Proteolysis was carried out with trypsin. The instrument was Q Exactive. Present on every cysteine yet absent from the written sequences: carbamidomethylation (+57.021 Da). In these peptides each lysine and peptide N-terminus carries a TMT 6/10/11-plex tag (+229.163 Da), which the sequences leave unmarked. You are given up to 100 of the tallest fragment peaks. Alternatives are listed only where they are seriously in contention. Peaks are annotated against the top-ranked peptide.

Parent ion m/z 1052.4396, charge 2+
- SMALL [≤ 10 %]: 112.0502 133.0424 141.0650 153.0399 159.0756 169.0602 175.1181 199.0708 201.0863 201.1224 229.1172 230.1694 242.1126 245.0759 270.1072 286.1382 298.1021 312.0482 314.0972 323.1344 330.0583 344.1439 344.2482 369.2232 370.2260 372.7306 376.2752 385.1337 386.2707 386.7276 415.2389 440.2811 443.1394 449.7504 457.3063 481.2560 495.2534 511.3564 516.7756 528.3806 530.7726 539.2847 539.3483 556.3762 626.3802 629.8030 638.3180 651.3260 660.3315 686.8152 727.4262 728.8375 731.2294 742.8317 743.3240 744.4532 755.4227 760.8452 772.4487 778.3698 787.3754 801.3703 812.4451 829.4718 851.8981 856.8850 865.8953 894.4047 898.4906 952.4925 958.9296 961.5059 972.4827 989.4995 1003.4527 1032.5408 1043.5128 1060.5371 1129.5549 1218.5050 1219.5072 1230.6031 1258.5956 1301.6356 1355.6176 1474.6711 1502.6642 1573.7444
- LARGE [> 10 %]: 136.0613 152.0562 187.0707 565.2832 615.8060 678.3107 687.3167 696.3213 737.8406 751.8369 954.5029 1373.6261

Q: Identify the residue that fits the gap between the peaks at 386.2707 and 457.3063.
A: Gap: 71.0356 | Match: alanine (A) | Residue mass: 71.0371

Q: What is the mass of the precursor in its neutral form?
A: M = (m/z − 1.00728) × 2 = 2102.865 Da.

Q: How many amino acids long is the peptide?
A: Number of residues: 17.

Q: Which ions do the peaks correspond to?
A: 386.27 -> b1, 457.31 -> b2, 556.38 -> b3, 772.45 -> b5, 829.47 -> b6, 989.50 -> b7, 1060.54 -> b8, 530.77 -> b8^2, 201.09 -> y2-H2O, 440.28 -> b2-NH3, 539.35 -> b3-NH3, 626.38 -> b4-NH3, 755.42 -> b5-NH3, 812.45 -> b6-NH3, 972.48 -> b7-NH3, 1043.51 -> b8-NH3, 1129.55 -> b9-H3PO4, 565.28 -> b9-H3PO4^2, 1258.60 -> b10-H3PO4, 629.80 -> b10-H3PO4^2, 1373.63 -> b11-H3PO4, 687.32 -> b11-H3PO4^2, 1502.66 -> b12-H3PO4, 751.84 -> b12-H3PO4^2, 801.37 -> b13-H3PO4^2, 865.90 -> b14-H3PO4^2, 894.40 -> b15-H3PO4^2, 958.93 -> b16-H3PO4^2, 528.38 -> a3, 744.45 -> a5, 961.51 -> a7, 1032.54 -> a8, 1003.45 -> precursor-H3PO4^2, 159.08 -> internal EG-CO, 169.06 -> internal EG-H2O, 187.07 -> internal EG, 201.12 -> internal EV-CO, 229.12 -> internal EV, 245.08 -> internal ED, 286.14 -> internal VEG, 344.14 -> internal DEV, 133.04 -> immonium C(cam), 230.17 -> whole tag

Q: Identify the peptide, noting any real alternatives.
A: RAVSEGCAS(ph)EDEVEGEA (confidence 99%)

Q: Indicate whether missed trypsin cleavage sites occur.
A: 1, namely after R1.

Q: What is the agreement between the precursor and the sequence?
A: Expected m/z 1052.4406; deviation -1.0 ppm.

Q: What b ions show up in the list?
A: b1, b2, b3, b5, b6, b7 and b8.